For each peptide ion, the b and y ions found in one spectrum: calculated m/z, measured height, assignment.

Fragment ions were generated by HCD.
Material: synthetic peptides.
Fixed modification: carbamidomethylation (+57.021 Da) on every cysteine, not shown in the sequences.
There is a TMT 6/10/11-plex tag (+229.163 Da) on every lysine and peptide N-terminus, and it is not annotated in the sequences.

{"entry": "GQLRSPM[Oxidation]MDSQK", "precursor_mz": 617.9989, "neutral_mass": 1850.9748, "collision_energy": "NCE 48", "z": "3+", "m_z": [287.19, 342.72, 376.28, 386.24, 415.25, 434.76, 504.33, 528.33, 591.37, 684.44, 706.39, 837.43], "rel": [27, 46, 72, 7, 100, 2, 22, 44, 61, 6, 19, 10], "ion": ["b1", "b4++", "y1", "b5++", "b2", "b6++", "y2", "b3", "y3", "b4", "y4", "y5"]}

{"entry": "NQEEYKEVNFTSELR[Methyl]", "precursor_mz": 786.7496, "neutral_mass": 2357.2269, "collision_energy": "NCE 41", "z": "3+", "m_z": [189.13, 302.22, 344.21, 431.26, 472.27, 518.29, 601.31, 619.34, 625.84, 690.36, 730.36, 733.41, 739.90, 766.41, 796.92, 814.95, 870.45, 880.45, 893.42, 979.52, 1029.02, 1108.56], "rel": [100, 81, 38, 5, 25, 6, 23, 9, 19, 38, 28, 5, 14, 12, 28, 6, 10, 18, 14, 11, 5, 12], "ion": ["y1", "y2", "b1", "y3", "b2", "y4", "b3", "y5", "b6++", "b7++", "b4", "y10++", "b8++", "y6", "b9++", "y11++", "b10++", "y7", "b5", "y8", "b13++", "y9"]}

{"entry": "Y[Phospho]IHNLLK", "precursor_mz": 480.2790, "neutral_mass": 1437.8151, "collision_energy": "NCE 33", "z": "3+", "m_z": [362.18, 376.28, 419.20, 427.28, 473.20, 475.74, 489.36, 532.28, 586.28, 602.44, 716.49, 723.34, 837.39], "rel": [54, 54, 100, 2, 7, 31, 79, 4, 10, 30, 22, 10, 2], "ion": ["b3++", "y1", "b4++", "y5++", "b1", "b5++", "y2", "b6++", "b2", "y3", "y4", "b3", "b4"]}

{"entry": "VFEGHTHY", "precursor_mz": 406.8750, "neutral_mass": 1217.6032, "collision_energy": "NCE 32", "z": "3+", "m_z": [182.08, 279.13, 307.64, 319.14, 329.24, 400.22, 420.19, 450.74, 476.31, 519.27, 557.25, 605.35, 614.27, 662.37, 743.31, 799.43, 890.38, 900.48], "rel": [40, 16, 10, 30, 96, 13, 23, 13, 100, 5, 7, 43, 15, 52, 6, 18, 3, 13], "ion": ["y1", "y4++", "y5++", "y2", "b1", "b5++", "y3", "b6++", "b2", "b7++", "y4", "b3", "y5", "b4", "y6", "b5", "y7", "b6"]}

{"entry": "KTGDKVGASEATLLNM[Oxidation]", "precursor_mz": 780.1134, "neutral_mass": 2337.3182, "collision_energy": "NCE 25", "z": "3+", "m_z": [166.05, 280.10, 393.18, 430.77, 506.26, 607.31, 609.39, 658.93, 722.96, 766.47, 831.00, 860.52, 866.51, 917.04, 973.58, 1030.12, 1087.14], "rel": [40, 100, 30, 13, 7, 3, 3, 4, 4, 3, 10, 3, 13, 31, 59, 66, 19], "ion": ["y1", "y2", "y3", "b4++", "y4", "y5", "b5++", "b6++", "b8++", "b9++", "b10++", "b4", "b11++", "b12++", "b13++", "b14++", "b15++"]}

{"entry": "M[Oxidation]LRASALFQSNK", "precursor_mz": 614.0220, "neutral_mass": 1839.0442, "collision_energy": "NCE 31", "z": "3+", "m_z": [376.28, 490.32, 494.79, 568.33, 577.35, 632.36, 675.89, 705.41, 732.43, 852.48], "rel": [29, 29, 14, 29, 100, 29, 14, 57, 14, 29], "ion": ["y1", "y2", "b7++", "b8++", "y3", "b9++", "y10++", "y4", "y11++", "y5"]}